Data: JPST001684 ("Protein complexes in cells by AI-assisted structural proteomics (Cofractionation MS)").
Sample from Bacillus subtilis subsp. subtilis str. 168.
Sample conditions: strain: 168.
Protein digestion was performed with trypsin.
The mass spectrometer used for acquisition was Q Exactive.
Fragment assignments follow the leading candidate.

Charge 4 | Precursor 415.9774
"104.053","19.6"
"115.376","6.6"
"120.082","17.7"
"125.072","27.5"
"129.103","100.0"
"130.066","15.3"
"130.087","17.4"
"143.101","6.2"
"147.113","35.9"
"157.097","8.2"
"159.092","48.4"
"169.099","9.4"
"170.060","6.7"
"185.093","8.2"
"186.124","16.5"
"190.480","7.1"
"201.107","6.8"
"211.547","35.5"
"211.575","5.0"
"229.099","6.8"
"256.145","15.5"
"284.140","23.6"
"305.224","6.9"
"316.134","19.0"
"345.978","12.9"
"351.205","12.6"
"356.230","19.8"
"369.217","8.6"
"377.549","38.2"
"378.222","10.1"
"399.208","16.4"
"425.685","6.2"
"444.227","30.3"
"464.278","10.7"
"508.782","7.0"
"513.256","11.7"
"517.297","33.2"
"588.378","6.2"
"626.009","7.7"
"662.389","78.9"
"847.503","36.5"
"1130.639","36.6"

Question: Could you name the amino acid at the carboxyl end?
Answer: Lysine, written K.

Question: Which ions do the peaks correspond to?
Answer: 147.113 -> y1 +K, 351.205 -> y3 +GF, 662.389 -> y6 +PTL, 847.503 -> y8 +GK, 517.297 -> y9++ +W, 1130.639 -> y10 +P, 377.549 -> y10+++, 157.097 -> b3++ +KSP, 444.227 -> b4 +M, 129.103 -> y1-H2O, 130.087 -> y1-NH3, 508.782 -> y9-NH3++, 513.256 -> b5-H2O, 185.093 -> SP internal, 186.124 -> GK internal, 201.107 -> PM-CO internal, 229.099 -> PM internal, 256.145 -> PW-CO internal, 284.140 -> PW internal, 316.134 -> SPM internal, 104.053 -> imm M, 120.082 -> imm F, 159.092 -> imm W

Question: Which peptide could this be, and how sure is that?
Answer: KSPMSPWGKPTLGFK [0.99]

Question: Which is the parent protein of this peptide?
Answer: Large ribosomal subunit protein uL2 (rplB, P42919), residues 244 to 258.

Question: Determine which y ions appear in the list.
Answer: y1, y3, y6, y8, y9 and y10.